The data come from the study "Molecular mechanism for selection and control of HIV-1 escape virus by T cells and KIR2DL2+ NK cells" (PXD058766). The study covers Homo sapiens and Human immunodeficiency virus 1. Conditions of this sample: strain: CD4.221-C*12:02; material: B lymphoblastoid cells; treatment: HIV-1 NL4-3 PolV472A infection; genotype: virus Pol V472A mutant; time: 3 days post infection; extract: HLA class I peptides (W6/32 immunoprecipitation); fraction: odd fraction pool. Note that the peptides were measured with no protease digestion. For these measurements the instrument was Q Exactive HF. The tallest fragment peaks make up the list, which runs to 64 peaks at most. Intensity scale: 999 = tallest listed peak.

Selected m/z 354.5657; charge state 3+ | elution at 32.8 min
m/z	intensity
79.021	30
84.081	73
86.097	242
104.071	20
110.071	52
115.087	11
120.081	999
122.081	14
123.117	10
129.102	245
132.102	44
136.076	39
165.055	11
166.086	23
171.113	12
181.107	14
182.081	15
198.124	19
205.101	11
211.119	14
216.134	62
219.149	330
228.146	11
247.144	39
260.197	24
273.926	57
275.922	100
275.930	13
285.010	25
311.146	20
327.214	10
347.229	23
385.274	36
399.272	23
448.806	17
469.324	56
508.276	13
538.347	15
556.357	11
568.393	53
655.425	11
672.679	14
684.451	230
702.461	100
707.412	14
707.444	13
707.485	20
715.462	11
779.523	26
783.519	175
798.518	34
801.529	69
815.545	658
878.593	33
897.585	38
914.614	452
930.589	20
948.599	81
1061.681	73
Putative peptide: FVARIKSKL (99%)
Formula: C50H88N14O11 | Calculated monoisotopic mass: 1060.6757 Da | Precursor error: -0.4 ppm | Share of listed intensity explained: 67% | Cleavages seen: 5 of 8 | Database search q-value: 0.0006
Matched peaks: 120.081: imm. F, 815.545: y7, 914.614: y8, 219.149: a2, 86.097: imm. L/I, 84.081: imm. K-NH3, 1061.681: precursor, 216.134: internal KS, 469.324: internal ARIK, 132.102: y1, 247.144: b2, 897.585: y8-NH3, 798.518: y7-NH3, 260.197: y2, 399.272: y7-H2O^2, 347.229: y3, 930.589: b8, 198.124: internal KS-H2O, 448.806: y8-H2O^2, 171.113: internal VA, 228.146: internal AR, 715.462: b6, 327.214: internal VAR